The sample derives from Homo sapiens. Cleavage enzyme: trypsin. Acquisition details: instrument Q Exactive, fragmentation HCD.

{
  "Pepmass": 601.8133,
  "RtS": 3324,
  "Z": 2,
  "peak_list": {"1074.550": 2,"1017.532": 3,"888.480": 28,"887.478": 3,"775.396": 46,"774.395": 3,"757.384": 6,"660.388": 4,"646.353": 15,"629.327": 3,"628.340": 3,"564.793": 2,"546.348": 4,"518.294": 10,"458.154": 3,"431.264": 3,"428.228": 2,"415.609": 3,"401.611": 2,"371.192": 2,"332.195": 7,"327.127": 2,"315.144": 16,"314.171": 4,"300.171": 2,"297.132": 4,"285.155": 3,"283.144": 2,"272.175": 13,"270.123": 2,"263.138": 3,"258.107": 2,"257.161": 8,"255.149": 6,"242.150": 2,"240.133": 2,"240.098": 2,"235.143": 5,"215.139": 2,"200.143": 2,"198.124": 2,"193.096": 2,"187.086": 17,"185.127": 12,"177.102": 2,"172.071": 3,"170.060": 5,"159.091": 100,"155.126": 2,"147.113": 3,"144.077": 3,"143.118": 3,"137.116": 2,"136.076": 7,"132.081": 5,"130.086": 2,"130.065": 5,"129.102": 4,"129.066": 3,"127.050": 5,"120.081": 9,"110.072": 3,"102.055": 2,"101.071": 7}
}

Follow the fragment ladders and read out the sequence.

The neutral mass of the precursor (m/z 601.8133, 2+) is 1201.612 Da.

We read the y series from the C-terminus, starting from water plus a proton (19.018):
y1 185.127: +166.109 = R(+10.01)
y2 332.195: +147.068 = F
y3 431.264: +99.069 = V
y4 518.294: +87.030 = S
y5 646.353: +128.059 = Q
y6 775.396: +129.043 = E
y7 888.480: +113.084 = L/I
y8 1074.550: +186.070 = W
MH+ - last y ion: 128.07 = a gap, perhaps Q, or A + G

b ladder (N-terminus first), start = proton (1.007):
b 129.066: +128.059 = a gap, perhaps Q, or A + G
b 315.144: +186.078 = W
b 428.228: +113.084 = L/I

Partial sequence: [gap 128.059]WLEQSVFR(+10.01). Leu and Ile weigh the same, so both are written L.

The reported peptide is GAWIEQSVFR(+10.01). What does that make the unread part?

128.059 Da is GA, whose residues add up to 128.059.
Its calculated mass is 1201.612 Da, and the precursor gives 1201.612.

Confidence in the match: 99%
Interpreted peaks: 185.127 [y1 +R(+10.01)] | 332.195 [y2 +F] | 431.264 [y3 +V] | 518.294 [y4 +S] | 646.353 [y5 +Q] | 775.396 [y6 +E] | 888.480 [y7 +I] | 1074.550 [y8 +W] | 129.066 [b2 +GA] | 315.144 [b3 +W] | 428.228 [b4 +I] | 628.340 [y5-H2O] | 629.327 [y5-NH3] | 757.384 [y6-H2O] | 564.793 [y9-NH3^2] | 297.132 [b3-H2O] | 101.071 [a2] | 240.098 [EQ-H2O internal] | 258.107 [EQ internal] | 272.175 [WI-CO internal] | 300.171 [WI internal] | 371.192 [IEQ internal] | 102.055 [immonium E] | 120.081 [immonium F] | 159.091 [immonium W]